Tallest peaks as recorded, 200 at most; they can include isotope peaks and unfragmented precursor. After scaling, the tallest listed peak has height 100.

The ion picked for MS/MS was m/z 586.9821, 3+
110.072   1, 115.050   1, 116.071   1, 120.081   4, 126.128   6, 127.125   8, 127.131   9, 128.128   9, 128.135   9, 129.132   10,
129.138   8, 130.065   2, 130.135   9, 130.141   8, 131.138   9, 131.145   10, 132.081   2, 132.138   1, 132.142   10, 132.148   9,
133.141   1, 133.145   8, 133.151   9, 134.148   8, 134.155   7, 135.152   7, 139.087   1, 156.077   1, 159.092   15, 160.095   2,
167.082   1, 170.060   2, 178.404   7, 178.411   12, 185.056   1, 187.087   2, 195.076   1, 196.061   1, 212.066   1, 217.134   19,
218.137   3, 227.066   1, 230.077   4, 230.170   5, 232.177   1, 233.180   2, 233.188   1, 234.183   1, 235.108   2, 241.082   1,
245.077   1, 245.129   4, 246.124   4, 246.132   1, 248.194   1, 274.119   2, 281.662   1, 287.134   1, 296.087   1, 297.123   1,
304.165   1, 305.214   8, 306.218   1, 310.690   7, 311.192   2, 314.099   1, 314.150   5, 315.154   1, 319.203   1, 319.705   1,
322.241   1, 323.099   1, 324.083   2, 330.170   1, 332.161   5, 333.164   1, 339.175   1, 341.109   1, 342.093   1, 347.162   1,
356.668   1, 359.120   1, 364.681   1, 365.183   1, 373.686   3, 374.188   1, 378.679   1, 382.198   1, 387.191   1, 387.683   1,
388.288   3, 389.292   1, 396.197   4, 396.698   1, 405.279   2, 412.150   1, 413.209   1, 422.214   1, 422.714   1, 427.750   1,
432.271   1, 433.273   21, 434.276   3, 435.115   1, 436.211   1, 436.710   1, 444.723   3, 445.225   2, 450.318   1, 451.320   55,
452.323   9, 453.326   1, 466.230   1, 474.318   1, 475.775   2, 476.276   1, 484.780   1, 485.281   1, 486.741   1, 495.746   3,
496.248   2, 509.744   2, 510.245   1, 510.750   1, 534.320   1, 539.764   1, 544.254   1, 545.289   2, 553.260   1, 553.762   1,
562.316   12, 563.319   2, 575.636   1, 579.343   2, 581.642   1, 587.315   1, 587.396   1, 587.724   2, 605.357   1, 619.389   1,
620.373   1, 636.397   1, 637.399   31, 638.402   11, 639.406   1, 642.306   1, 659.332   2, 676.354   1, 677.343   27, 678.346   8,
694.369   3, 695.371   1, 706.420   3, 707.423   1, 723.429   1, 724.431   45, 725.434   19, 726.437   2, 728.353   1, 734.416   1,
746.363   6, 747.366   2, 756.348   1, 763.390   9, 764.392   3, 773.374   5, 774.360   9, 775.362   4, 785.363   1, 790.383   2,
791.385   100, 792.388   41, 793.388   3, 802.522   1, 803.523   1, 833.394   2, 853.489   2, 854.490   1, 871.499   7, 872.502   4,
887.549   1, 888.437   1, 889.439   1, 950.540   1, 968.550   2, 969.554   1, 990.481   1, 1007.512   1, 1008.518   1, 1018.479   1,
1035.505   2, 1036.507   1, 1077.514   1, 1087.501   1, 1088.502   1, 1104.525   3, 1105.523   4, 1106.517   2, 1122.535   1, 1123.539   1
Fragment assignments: 120.08 imm(F), 126.13 reporter, 127.13 reporter, 127.13 reporter, 128.13 reporter, 128.14 reporter, 129.13 reporter, 129.14 reporter, 130.14 reporter, 130.14 reporter, 131.14 reporter, 131.15 reporter, 132.14 reporter, 132.14 reporter, 132.15 reporter, 133.14 reporter, 133.15 reporter, 133.15 reporter, 134.15 reporter, 134.16 reporter, 135.15 reporter, 159.09 imm(W), 160.10 imm(W) isotope, 217.13 int PF-CO, 218.14 int PF-CO isotope, 227.07 int ED-H2O, 230.08 int DN, 235.11 int FS, 245.08 int ED, 245.13 int PF, 246.12 int SW-CO, 246.13 int PF isotope, 274.12 int SW, 305.21 cleaved tag, 306.22 cleaved tag isotope, 310.69 y2-NH3++, 311.19 y2-NH3++ isotope, 314.15 int PFS-H2O, 315.15 int PFS-H2O isotope, 319.20 y2++, 319.71 y2++ isotope, 332.16 int PFS, 333.16 int PFS isotope, 341.11 int EDN-H2O, 359.12 int EDN, 405.28 a1+, 433.27 b1+, 434.28 b1+ isotope, 451.32 y1+, 452.32 y1+ isotope, 453.33 y1+ 2nd isotope, 475.78 y5-H2O++, 476.28 y5-H2O++ isotope, 484.78 y5++, 485.28 y5++ isotope, 534.32 a2+, 545.29 b2-NH3+, 562.32 b2+, 563.32 b2+ isotope, 619.39 y2-H2O+, 620.37 y2-NH3+, 637.40 y2+, 638.40 y2+ isotope, 639.41 y2+ 2nd isotope, 659.33 b3-H2O+, 677.34 b3+, 678.35 b3+ isotope, 706.42 y3-H2O+, 707.42 y3-H2O+ isotope, 724.43 y3+, 725.43 y3+ isotope, 726.44 y3+ 2nd isotope, 763.39 a4+, 764.39 a4+ isotope, 773.37 b4-H2O+, 774.36 b4-NH3+, 775.36 b4-NH3+ isotope, 791.39 b4+, 792.39 b4+ isotope, 793.39 b4+ 2nd isotope, 853.49 y4-H2O+, 854.49 y4-H2O+ isotope, 871.50 y4+, 872.50 y4+ isotope, 888.44 b5+, 889.44 b5+ isotope, 950.54 y5-H2O+, 968.55 y5+, 969.55 y5+ isotope, 1007.51 a6+, 1008.52 a6+ isotope, 1018.48 b6-NH3+, 1035.51 b6+, 1036.51 b6+ isotope, 1104.53 b7-H2O+, 1105.52 b7-H2O+ isotope, 1106.52 b7-H2O+ 2nd isotope, 1122.54 b7+, 1123.54 b7+ isotope
Proposed peptides:
1. [+304.2071]-QEDNPFSWK[+304.2071] (confidence 99%)
Error: +0.6 ppm | Cleavages seen: 8 of 8 | Species: Homo sapiens | Observed mass: 1757.924 Da | Residues the ladder does not order: none

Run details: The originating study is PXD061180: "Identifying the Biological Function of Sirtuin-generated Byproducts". Origin (species): Homo sapiens. The sample: strain: HCT116; material: cell lysate; extract: soluble fraction after 48-58 °C heat gradient; multiplexed treatments: water control, O-acetyl-ADP-ribose, ADP-ribose, nicotinamide, NAD, AMP (1 mM each). Protease: trypsin. Precursors were fragmented using HCD; instrument: Orbitrap Fusion Lumos.